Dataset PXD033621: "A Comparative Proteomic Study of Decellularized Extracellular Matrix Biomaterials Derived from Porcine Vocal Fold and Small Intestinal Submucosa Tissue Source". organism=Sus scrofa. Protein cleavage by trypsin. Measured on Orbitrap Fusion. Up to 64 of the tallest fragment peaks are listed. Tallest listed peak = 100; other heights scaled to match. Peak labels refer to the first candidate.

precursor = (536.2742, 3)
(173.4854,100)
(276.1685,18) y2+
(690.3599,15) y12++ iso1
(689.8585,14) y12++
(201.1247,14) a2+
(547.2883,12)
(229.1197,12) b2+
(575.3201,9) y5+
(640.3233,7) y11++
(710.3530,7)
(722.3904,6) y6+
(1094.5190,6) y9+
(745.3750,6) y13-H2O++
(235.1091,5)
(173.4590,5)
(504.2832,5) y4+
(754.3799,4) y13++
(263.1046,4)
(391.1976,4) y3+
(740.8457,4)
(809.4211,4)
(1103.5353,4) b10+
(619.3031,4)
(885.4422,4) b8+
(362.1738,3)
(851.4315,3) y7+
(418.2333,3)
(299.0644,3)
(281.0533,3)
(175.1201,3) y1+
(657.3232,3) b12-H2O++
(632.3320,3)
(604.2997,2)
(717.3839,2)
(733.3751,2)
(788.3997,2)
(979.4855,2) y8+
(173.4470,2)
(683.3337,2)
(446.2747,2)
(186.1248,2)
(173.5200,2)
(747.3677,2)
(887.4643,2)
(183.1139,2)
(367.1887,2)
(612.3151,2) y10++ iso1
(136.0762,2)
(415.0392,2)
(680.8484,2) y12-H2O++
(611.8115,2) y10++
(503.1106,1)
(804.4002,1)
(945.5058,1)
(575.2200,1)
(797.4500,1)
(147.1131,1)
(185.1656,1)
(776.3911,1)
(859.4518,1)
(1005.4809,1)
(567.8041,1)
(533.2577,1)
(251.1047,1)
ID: VEVGKDQEFAIDTR (99%)
Modifications: none
Formula: C69H111N19O25
Calculated monoisotopic mass: 1605.7999 Da
Mass error: +0.6 ppm
Explained intensity: 41%
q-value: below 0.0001
Observed mass: 1605.801 Da